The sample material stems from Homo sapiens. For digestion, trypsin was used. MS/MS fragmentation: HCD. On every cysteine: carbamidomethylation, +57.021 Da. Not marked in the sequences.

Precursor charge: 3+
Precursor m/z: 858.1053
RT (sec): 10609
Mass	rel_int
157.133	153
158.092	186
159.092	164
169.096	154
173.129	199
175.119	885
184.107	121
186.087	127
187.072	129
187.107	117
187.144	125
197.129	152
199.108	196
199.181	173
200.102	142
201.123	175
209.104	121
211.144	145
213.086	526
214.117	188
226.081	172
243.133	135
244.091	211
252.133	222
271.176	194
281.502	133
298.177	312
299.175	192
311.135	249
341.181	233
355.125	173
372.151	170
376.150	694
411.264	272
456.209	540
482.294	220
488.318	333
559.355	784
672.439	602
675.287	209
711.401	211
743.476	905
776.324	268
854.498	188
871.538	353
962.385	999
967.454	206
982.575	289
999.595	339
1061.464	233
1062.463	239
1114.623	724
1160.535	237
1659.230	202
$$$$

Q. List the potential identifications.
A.
1. YPDMPTAADVVNALDQQALASILR | 0.99

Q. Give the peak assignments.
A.
b_9: 962.385
y_7: 743.476
y_1: 175.119
y_5: 559.355
y_10: 1114.623
b_3: 376.150
y_6: 672.439
int(PTAAD): 456.209
int(PD): 213.086
y_8: 871.538
y_9: 999.595
y_4: 488.318
y_9-NH3: 982.575
b_7: 776.324
b_10 13C: 1062.463
b_11: 1160.535
int(PTAA): 341.181
b_10: 1061.464
int(DQ): 244.091
int(SI-CO): 173.129
int(PT): 199.108
y_2-NH3: 271.176
int(VN): 214.117
y_8-NH3: 854.498
y_1-NH3: 158.092
int(SI): 201.123
int(DQQ): 372.151
int(QA): 200.102
int(AD): 187.072
int(NA): 186.087

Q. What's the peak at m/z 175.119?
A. The peak at m/z 175.119 belongs to y_1, i.e. the last residue (R), charge 1+.

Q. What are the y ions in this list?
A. y1, y4, y5, y6, y7, y8, y9 and y10.

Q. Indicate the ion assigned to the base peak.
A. What appears at m/z 962.385 is b_9, namely the first 9 residues (YPDMPTAAD), charge 1+.